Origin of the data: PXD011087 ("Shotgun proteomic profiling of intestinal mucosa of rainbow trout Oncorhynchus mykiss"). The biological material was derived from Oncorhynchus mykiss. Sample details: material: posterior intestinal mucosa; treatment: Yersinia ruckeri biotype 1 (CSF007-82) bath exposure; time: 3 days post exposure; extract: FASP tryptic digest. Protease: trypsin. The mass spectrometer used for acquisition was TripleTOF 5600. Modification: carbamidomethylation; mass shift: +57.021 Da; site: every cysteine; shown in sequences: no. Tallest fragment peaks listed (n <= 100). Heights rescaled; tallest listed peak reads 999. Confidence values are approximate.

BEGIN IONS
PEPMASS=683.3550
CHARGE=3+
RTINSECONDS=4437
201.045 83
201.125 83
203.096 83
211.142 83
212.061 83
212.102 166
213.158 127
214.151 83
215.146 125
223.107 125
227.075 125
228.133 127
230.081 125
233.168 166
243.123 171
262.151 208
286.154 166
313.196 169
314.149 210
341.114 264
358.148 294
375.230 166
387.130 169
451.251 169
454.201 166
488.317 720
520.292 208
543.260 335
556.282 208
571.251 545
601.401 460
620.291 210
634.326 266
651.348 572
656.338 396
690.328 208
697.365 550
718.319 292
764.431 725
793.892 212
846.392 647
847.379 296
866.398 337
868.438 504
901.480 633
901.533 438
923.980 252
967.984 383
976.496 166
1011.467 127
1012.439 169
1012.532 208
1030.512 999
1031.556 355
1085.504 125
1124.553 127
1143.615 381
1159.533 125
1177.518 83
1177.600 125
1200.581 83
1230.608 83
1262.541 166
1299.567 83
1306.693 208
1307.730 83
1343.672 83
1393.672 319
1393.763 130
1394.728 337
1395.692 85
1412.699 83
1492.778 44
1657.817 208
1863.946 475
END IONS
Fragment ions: 262.151: y2, 375.230: y3, 651.348: y5, 764.431: y6, 901.480: y7, 451.251: y7^2+, 1030.512: y8, 1143.615: y9, 1306.693: y10, 697.365: y11^2+, 868.438: y14^2+, 1863.946: y15, 967.984: y16^2+, 634.326: y5-17, 1012.532: y8-18, 543.260: int YIEH
Matches:
1) LAQDNLSYIEHIFEISR [0.99]
Elemental formula: C92H142N24O29
Mass error: +2.8 ppm
Explained intensity: 36%
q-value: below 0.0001
Residues the ladder does not order: D4-L6, F13-E14, S16-R17